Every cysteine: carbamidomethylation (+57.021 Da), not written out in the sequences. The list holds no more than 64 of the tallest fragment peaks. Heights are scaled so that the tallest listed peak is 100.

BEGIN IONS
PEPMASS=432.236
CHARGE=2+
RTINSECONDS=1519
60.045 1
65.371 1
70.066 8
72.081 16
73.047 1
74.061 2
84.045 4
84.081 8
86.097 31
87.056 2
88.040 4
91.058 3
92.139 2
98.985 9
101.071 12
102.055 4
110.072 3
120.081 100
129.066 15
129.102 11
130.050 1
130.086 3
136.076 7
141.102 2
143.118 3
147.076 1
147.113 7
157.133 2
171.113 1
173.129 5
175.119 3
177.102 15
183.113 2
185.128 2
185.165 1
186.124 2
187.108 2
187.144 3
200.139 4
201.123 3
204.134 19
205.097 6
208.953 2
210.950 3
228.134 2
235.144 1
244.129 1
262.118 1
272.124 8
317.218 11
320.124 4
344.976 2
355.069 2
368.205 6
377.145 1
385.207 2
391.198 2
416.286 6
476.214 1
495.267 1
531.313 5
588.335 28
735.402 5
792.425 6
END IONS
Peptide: AGFGDVIGK
Estimated confidence: confident, 99%
Mods: none
Monoisotopic mass: 862.4549 Da
Share of listed intensity explained: 78%
From protein: Glycerol-1-phosphate dehydrogenase [NAD(P)+] (egsA3, L7VQF1)
Protein's organism: Thermoclostridium stercorarium
Measured neutral mass: 862.457 Da
Residues the ladder does not order: none
Peaks accounted for: 72.08 [imm V], 84.08 [imm K-NH3], 86.10 [imm L/I], 88.04 [imm D], 101.07 [a2], 120.08 [imm F], 129.07 [b2], 129.10 [y1-H2O], 130.09 [y1-NH3], 143.12 [IG-CO internal], 147.11 [y1], 171.11 [IG internal], 177.10 [GF-CO internal], 186.12 [y2-H2O], 187.11 [y2-NH3], 204.13 [y2], 205.10 [GF internal], 262.12 [GFG internal], 272.12 [GDV internal], 317.22 [y3], 320.12 [FGD internal], 368.21 [y7 2+], 377.15 [GFGD internal], 385.21 [GDVI internal], 416.29 [y4], 531.31 [y5], 588.34 [y6], 735.40 [y7], 792.43 [y8]

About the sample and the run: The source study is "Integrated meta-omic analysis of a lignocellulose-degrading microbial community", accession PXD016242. Recorded for this sample: organism: SEM1b microbial consortium (Ruminiclostridium thermocellum, Coprothermobacter proteolyticus, Methanothermobacter thermautotrophicus and others); material: cells from culture; medium: spruce cellulose medium; time: 38 h. Proteolytic enzyme: trypsin. Mass spectrometer: Q Exactive. Fragmentation method: HCD.